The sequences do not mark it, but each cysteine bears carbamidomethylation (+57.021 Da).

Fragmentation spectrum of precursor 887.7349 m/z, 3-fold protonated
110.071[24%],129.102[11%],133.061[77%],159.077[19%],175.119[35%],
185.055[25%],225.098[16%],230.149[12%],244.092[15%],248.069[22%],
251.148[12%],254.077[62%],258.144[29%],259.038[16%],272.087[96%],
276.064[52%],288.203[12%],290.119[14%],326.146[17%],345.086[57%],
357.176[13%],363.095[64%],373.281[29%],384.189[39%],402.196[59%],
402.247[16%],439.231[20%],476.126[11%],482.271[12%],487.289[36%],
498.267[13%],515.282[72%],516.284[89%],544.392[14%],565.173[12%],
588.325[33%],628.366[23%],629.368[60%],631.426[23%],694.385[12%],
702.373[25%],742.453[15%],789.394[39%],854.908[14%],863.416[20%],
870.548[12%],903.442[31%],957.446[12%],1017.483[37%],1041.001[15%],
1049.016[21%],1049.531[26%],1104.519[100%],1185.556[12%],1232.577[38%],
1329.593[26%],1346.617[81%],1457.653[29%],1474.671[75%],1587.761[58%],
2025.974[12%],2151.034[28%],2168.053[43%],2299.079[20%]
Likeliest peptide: DCSMAALTSHLQNQSNNSNWNLR
Confidence: 99%
Modifications: only the fixed ones
Calculated monoisotopic mass: 2660.1820 Da
Matched intensity: 52%
Bonds covered: 18 of 22
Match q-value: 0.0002
Precursor neutral mass: 2660.183 Da
Peak assignments:
* 110.071 = imm(H)
* 175.119 = y1
* 225.098 = int(SH)
* 248.069 = a2
* 251.148 = int(HL)
* 276.064 = b2
* 288.203 = y2
* 290.119 = int(SMA)
* 326.146 = int(TSH)
* 345.086 = b3-H2O
* 363.095 = b3
* 402.247 = y3
* 439.231 = int(LTSH)
* 476.126 = b4-H2O
* 565.173 = b5
* 588.325 = y4
* 702.373 = y5
* 789.394 = y6
* 903.442 = y7
* 1017.483 = y8
* 1049.016 = y18^2+
* 1104.519 = y9
* 1232.577 = y10
* 1329.593 = y11-NH3
* 1346.617 = y11
* 1457.653 = y12-NH3
* 1474.671 = y12
* 1587.761 = y13
* 2025.974 = y17
* 2151.034 = y19-NH3
* 2168.053 = y19
* 2299.079 = y20

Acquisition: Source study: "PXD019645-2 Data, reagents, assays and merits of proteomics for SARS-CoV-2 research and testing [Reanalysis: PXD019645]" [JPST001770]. For digestion, trypsin was used. Recorded on Orbitrap Fusion Lumos.